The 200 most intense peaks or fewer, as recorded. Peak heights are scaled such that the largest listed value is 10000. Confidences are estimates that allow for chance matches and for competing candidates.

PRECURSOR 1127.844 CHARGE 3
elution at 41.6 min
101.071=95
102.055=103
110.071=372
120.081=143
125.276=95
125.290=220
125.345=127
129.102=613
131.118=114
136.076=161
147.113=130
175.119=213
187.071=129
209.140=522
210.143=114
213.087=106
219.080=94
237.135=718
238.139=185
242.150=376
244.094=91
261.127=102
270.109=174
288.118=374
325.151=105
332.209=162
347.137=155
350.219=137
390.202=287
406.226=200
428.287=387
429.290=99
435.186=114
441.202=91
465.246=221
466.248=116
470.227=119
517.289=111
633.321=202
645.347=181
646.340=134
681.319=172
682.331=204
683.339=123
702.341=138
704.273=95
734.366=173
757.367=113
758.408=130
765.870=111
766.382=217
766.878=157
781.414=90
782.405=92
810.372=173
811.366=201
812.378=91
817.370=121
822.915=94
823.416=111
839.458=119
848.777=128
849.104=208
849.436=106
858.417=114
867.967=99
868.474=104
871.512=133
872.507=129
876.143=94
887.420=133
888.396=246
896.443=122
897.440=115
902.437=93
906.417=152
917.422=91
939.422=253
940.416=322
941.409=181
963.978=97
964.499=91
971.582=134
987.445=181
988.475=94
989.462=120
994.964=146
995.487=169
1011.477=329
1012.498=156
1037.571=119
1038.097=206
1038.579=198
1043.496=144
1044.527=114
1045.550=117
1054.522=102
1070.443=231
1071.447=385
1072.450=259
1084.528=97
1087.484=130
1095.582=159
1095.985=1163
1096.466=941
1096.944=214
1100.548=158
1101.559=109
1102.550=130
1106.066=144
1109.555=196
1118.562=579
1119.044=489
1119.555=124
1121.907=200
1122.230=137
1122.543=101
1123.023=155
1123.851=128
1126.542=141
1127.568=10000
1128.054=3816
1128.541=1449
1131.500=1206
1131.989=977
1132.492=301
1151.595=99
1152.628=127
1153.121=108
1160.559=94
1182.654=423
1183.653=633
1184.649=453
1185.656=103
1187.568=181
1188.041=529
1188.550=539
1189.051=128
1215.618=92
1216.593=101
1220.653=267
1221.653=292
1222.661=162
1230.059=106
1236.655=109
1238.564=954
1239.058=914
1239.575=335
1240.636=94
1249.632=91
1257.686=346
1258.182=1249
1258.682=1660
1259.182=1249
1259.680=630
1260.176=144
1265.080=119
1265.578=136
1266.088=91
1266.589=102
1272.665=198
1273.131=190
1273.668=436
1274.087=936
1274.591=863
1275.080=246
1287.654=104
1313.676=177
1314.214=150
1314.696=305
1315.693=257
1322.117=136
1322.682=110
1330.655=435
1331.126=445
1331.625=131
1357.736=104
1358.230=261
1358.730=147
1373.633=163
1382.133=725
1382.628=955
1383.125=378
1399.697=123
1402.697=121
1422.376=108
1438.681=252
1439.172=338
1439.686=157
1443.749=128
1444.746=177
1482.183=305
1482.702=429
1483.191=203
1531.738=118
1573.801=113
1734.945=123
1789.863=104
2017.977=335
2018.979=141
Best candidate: GETMSLCLATLAPMEERQYMDNYTGSVNEK - almost certain, 99%
Mods: none
Elemental formula: C141H225N37O51S4
Explained intensity: 23%
Cleavages seen: 16 of 29
Protein: Polyribonucleotide nucleotidyltransferase (pnp, B2UNA9)
Location: 346-375
Observed mass: 3380.510 Da
Residues whose order the peaks leave open: G1-E2, C7-L8, P13-R17, Q18-D21, N22-Y23, G25-V27, N28-E29
Assigned peaks: imm. Q 101.071; imm. E 102.055; y1-H2O+ 129.102; imm. Y 136.076; y1+ 147.113; b2+ 187.071; b3-H2O+ 270.109; b3+ 288.118; y3+ 390.202; y6+ 633.321; b7-H2O+ 704.273; y7+ 734.366; b8-H2O+ 817.370; b9-H2O+ 888.396; b9+ 906.417; b17++ 917.422; b10-H2O+ 989.462; y9+ 1011.477; y18-NH3++ 1087.484; y18++ 1095.985; b11-H2O+ 1102.550; y19++ 1131.500; y20++ 1188.041; y20++ isotope 1188.550; y20++ 2nd isotope 1189.051; y21-NH3++ 1230.059; y21++ 1238.564; y21++ isotope 1239.058; y22-H2O++ 1265.080; y22-H2O++ isotope 1265.578; y22-H2O++ 2nd isotope 1266.088; y22-H2O++ 3rd isotope 1266.589; y22++ 1274.087; y22++ isotope 1274.591; y23-NH3++ 1322.117; y24-NH3++ 1373.633; y24++ 1382.133; y24++ isotope 1382.628; y24++ 2nd isotope 1383.125; y25++ 1438.681; y25++ isotope 1439.172; y26++ 1482.183
Likely also present: HVLDSEEEMPDVLIQGWVR, charge 2, m/z 1126.56; its peaks: y1+ 175.119; b2+ 237.135; b3+ 350.219; b4+ 465.246; y4+ 517.289; y5+ 645.347; b6+ 681.319; y7+ 871.512; b9+ 1070.443

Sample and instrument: Organism: Akkermansia muciniphila ATCC BAA-835. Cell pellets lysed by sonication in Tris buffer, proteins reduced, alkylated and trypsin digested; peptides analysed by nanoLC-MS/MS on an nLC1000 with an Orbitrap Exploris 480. Sample details: strain: MucT (ATCC BAA-835); material: cells; medium: basal medium; treatment: vehicle control; time: 21 h. Digested with trypsin. Instrument used: Orbitrap Exploris 480. Fragmentation used: HCD.